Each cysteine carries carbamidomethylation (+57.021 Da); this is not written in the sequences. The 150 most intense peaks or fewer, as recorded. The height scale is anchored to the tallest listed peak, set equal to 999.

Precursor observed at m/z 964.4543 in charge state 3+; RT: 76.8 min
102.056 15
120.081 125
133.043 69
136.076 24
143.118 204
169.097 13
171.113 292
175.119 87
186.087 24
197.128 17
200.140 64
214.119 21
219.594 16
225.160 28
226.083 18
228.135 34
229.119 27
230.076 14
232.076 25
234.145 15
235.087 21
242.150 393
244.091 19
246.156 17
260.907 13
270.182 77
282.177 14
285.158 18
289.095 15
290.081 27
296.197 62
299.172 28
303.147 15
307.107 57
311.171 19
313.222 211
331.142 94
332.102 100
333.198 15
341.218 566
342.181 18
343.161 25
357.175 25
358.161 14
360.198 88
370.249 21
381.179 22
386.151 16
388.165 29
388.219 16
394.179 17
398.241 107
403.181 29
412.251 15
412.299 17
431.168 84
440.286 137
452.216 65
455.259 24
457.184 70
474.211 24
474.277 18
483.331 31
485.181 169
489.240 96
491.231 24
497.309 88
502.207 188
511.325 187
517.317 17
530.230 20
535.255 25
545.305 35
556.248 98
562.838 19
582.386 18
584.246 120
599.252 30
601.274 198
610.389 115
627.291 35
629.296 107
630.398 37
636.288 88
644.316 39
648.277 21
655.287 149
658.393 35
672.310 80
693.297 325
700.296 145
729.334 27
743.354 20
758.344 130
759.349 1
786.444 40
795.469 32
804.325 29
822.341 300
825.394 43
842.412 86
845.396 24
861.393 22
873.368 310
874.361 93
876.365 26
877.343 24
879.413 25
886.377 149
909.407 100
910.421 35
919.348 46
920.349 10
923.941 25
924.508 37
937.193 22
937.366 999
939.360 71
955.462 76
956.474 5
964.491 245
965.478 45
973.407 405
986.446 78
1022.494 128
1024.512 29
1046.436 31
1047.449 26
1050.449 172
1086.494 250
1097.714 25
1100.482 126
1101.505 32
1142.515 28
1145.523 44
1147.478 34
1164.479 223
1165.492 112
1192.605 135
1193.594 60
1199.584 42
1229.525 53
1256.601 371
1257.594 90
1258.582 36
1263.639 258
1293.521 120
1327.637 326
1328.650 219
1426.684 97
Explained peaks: 175.119 -> y1, 246.156 -> y2, 360.198 -> y3, 489.240 -> y4, 693.297 -> y6, 822.341 -> y7, 937.366 -> y8, 1050.449 -> y9, 171.113 -> b2, 242.150 -> b3, 341.218 -> b4, 440.286 -> b5, 497.309 -> b6, 610.389 -> b7, 795.469 -> b9, 924.508 -> b10, 629.296 -> y6-CH4SO, 758.344 -> y7-CH4SO, 804.325 -> y7-H2O, 873.368 -> y8-CH4SO, 919.348 -> y8-H2O, 986.446 -> y9-CH4SO, 143.118 -> a2, 313.222 -> a4, 186.087 -> int. GQ, 200.140 -> int. NI-CO, 226.083 -> int. EN-H2O, 228.135 -> int. NI, 229.119 -> int. DL, 230.076 -> int. ND, 244.091 -> int. EN, 270.182 -> int. VAV, 299.172 -> int. LGQ, 343.161 -> int. NDL, 357.175 -> int. LEN, 358.161 -> int. DLE, 102.056 -> Imm-E, 120.081 -> Imm-F, 759.349 -> y7-CH4SO 13C, 920.349 -> y8-H2O 13C
Call: AVAVVGLGQEGAGFNDLENIDEGM(ox)ENAR
P(correct): 99%
Modifications: oxidation on M24 | Molecular formula: C120H191N35O46S | Bond coverage: 16 of 27 | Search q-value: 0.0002 | Organism: Drosophila melanogaster

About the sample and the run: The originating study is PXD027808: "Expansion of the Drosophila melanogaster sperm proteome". The origin of the sample is Drosophila melanogaster. Sperm in LDS buffer with reducing agent, 1D SDS-PAGE, in-gel trypsin digestion; nano C18 EASY-spray column, 120 min acetonitrile gradient; Q Exactive, data-dependent Top 20 MS/MS. Sample conditions: strain: w1118; material: sperm from seminal vesicles; time: 7 days old; medium: cornmeal medium. Digestion enzyme: trypsin. Spectra from Q Exactive.